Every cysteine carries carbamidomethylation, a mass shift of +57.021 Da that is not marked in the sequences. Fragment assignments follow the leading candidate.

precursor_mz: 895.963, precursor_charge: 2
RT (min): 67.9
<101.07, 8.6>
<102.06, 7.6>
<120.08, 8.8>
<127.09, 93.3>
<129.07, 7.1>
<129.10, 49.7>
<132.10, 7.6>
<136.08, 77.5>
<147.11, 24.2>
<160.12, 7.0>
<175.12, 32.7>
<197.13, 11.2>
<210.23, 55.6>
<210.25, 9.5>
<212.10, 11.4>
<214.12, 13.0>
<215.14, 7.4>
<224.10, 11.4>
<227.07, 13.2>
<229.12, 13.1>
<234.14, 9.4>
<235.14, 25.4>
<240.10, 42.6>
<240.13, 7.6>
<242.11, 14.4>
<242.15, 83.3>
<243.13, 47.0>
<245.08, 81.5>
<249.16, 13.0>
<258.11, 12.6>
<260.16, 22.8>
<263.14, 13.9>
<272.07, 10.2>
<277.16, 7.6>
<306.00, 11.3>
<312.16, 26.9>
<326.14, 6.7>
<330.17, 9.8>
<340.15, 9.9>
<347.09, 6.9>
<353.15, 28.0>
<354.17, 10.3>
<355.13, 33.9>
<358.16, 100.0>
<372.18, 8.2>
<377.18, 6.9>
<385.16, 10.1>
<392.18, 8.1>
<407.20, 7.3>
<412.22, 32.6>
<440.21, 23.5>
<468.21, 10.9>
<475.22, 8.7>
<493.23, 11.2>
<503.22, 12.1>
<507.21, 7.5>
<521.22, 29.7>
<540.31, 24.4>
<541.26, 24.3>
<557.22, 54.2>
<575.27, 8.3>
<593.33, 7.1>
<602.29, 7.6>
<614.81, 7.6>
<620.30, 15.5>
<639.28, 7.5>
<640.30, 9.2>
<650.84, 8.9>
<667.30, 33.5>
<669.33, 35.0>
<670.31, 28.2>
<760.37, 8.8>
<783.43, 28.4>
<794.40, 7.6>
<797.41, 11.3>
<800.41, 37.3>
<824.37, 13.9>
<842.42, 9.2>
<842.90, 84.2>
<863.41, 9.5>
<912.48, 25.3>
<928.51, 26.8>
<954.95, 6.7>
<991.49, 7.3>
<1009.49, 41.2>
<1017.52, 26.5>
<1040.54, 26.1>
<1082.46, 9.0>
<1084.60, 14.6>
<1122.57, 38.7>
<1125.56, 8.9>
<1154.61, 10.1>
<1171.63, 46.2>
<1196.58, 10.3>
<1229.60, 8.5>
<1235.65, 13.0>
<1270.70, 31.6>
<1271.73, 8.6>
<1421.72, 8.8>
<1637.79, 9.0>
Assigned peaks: y1 = 132.10, y2 = 260.16, y7 = 800.41, y8 = 928.51, y10 = 1084.60, y11 = 1171.63, y12 = 1270.70, b2 = 245.08, b3 = 358.16, b4 = 521.22, b5 = 620.30, b8 = 863.41, y2-H2O = 242.15, y2-NH3 = 243.13, y3-NH3 = 372.18, y11-NH3 = 1154.61, b2-H2O = 227.07, b3-H2O = 340.15, b4-H2O = 503.22, b5-H2O = 602.29, a1 = 102.06, a3 = 330.17, a4 = 493.23, int PTNV = 412.22, int PTNVE = 541.26, imm Q = 101.07, imm Y = 136.08
Rank 1: EDIYVSGVKPTNVEQL [99%]
Molecular formula: C79H127N19O28
Cleavages seen: 9 of 15
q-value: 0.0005
Protein: PTS system, sorbitol-specific IIB N-terminal component (Glucitol) (srlEa, Q189W3)

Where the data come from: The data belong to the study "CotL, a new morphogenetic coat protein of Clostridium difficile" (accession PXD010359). The sample derives from Clostridioides difficile 630. Sample details: strain: 630; material: spores; extract: total spore proteins, urea 8 M. Cleaved with trypsin. Spectra from Q Exactive HF, fragmentation method HCD.